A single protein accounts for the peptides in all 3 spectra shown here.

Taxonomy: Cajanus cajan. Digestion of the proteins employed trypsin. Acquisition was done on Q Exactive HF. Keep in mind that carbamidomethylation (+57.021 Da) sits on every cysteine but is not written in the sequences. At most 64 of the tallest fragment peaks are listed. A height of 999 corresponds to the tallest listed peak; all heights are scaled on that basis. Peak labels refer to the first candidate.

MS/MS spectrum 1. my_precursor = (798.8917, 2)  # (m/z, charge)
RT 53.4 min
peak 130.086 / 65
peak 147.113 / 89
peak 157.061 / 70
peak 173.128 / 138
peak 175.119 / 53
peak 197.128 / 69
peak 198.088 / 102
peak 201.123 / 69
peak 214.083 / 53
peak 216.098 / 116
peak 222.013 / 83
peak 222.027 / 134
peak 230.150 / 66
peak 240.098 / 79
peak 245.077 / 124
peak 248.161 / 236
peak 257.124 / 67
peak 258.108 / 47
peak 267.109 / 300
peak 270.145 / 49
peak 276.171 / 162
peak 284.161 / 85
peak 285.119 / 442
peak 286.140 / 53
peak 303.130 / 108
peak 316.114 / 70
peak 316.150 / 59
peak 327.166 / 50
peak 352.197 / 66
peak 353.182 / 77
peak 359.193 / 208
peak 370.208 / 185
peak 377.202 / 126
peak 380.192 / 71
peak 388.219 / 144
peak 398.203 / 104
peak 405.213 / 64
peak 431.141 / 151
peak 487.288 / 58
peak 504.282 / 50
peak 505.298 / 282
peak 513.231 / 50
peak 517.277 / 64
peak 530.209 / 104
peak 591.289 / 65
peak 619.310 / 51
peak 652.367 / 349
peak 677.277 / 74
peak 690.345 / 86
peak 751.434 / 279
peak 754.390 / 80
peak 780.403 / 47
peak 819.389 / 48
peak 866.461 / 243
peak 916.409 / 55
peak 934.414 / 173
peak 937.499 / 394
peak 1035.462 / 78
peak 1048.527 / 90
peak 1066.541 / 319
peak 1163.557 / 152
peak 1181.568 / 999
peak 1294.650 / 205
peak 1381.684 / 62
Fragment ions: 130.086 y1-NH3, 147.113 y1, 173.128 int(SI-CO), 198.088 b3-H2O, 201.123 int(SI), 216.098 b3, 230.150 y2-H2O, 245.077 int(DE), 248.161 y2, 276.171 int(FK), 285.119 b4-H2O, 286.140 int(ADV), 303.130 b4, 316.114 int(DEA), 316.150 int(SID), 359.193 y3-H2O, 377.202 y3, 398.203 b5-H2O, 405.213 int(FKE), 431.141 int(DEAD), 487.288 y4-H2O, 504.282 int(VFKE), 505.298 y4, 513.231 b6-H2O, 591.289 y10^2, 652.367 y5, 751.434 y6, 866.461 y7, 937.499 y8, 1048.527 y9-H2O, 1066.541 y9, 1163.557 y10-H2O, 1181.568 y10, 1294.650 y11, 1381.684 y12
Rank 1: AGSSIDEADVFKETK [99%]

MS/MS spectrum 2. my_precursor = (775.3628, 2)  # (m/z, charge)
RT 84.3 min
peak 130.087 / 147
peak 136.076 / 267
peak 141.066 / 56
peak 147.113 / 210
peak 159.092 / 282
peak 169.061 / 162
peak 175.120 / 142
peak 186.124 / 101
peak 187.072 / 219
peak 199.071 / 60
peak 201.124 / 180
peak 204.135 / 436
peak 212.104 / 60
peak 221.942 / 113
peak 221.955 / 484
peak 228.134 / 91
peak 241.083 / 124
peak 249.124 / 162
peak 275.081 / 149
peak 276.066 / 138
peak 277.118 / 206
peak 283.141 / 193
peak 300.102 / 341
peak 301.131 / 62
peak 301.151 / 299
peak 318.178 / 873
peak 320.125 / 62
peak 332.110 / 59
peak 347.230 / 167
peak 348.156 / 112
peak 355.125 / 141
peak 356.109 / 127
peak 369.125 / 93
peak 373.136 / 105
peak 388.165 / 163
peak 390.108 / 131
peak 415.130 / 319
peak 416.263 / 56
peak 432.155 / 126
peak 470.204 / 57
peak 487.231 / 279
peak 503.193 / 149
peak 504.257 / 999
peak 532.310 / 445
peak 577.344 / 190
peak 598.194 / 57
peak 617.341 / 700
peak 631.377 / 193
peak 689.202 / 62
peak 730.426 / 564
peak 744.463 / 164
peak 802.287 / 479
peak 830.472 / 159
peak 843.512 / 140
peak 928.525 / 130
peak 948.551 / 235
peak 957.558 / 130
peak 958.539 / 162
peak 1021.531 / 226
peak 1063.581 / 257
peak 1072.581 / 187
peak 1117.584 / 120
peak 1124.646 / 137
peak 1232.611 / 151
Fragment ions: 130.087 y1-NH3, 147.113 y1, 159.092 immonium W, 169.061 b2-H2O, 186.124 y2-H2O, 187.072 b2, 204.135 y2, 228.134 int(NL), 275.081 int(CN), 276.066 int(DC), 300.102 b3-H2O, 301.131 int(WN), 301.151 y3-NH3, 318.178 y3, 388.165 int(CNL), 390.108 int(DCN), 415.130 b4-H2O, 487.231 y4-NH3, 503.193 int(DCNL), 504.257 y4, 617.341 y5, 689.202 b6-H2O, 730.426 y6, 802.287 b7-H2O, 843.512 y7, 957.558 y8, 1117.584 y9, 1232.611 y10
Rank 1: EGMDCNLLLWNGK [99%]
Likely co-fragmented peptide: QEDIDGFLVGGASLK/2 at m/z 774.90, with 347.230 y3, 373.136 b3, 532.310 y6, 631.377 y7, 744.463 y8, 948.551 y10, 1063.581 y11

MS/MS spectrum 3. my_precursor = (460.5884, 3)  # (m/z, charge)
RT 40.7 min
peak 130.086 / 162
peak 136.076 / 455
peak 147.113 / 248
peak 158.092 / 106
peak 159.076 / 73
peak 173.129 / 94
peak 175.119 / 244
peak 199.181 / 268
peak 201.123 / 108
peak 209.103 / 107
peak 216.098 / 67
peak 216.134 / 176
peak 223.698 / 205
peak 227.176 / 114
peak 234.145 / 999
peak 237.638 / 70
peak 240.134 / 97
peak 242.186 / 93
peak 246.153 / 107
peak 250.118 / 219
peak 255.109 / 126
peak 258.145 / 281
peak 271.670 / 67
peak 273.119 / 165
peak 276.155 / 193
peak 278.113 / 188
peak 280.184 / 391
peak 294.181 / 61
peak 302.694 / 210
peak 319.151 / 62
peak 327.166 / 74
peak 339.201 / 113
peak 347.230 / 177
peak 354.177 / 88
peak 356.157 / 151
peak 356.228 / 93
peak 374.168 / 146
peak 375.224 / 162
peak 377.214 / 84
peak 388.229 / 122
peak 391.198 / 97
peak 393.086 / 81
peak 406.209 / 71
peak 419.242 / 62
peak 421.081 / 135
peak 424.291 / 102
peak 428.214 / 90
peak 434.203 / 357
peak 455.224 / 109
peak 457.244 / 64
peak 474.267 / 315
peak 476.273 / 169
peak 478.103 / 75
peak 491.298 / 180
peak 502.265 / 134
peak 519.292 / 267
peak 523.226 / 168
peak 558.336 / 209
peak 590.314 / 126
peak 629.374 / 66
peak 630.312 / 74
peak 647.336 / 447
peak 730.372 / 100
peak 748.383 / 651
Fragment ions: 130.086 y1-NH3, 136.076 immonium Y, 147.113 y1, 242.186 b2, 255.109 int(TGN-H2O), 258.145 y2-H2O, 273.119 int(TGN), 276.155 y2, 339.201 b3-NH3, 356.228 b3, 374.168 int(TGNT), 375.224 y3, 391.198 int(NYI), 406.209 int(KNY), 476.273 y4, 491.298 a4, 502.265 b4-NH3, 519.292 b4, 590.314 y5, 630.312 y6-NH3, 647.336 y6, 730.372 y7-H2O, 748.383 y7
Rank 1: LKNYITGNTVEK [99%]

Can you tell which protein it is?
Elongation factor P (KK1_033778, A0A151RQD8).

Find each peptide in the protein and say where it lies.
LKNYITGNTVEK (92-103), AGSSIDEADVFKETK (107-121), EGMDCNLLLWNGK (158-170).

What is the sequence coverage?
17% (40 of 236 residues).